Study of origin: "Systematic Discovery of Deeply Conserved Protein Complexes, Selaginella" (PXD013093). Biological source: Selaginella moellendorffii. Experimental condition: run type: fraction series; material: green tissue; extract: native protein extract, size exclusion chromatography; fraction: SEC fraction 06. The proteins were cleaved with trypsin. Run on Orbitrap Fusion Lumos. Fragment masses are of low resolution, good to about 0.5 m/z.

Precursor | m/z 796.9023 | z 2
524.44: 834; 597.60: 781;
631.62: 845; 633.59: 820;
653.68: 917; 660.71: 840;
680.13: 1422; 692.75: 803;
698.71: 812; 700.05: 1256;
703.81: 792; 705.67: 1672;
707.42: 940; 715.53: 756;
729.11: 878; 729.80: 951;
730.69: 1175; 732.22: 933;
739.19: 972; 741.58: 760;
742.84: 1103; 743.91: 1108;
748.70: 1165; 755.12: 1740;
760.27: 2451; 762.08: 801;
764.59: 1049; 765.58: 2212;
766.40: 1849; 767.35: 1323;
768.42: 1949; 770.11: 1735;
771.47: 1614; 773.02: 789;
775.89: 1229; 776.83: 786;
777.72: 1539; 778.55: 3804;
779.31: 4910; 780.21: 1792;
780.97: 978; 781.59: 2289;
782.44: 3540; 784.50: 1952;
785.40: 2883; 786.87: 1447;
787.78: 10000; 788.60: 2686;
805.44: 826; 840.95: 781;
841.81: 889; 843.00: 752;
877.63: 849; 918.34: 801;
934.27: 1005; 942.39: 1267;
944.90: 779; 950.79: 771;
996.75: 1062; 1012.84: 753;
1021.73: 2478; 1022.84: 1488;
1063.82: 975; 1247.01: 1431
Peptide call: GVDVLITTGGVSM[+15.9949]GDR (fairly high, 90%)
Modifications: oxidation on M13 | Molecular formula: C65H113N19O25S | Calculated monoisotopic mass: 1591.7876 Da | Precursor mass error: +1.6 ppm | Matched intensity: 15% | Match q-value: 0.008 | Order not shown by the fragments: V2-I6, T7-G10, V11-R16
Matched peaks: 597.60 [b6], 680.13 [y6], 768.42 [y15²⁺], 787.78 [precursor-H2O²⁺]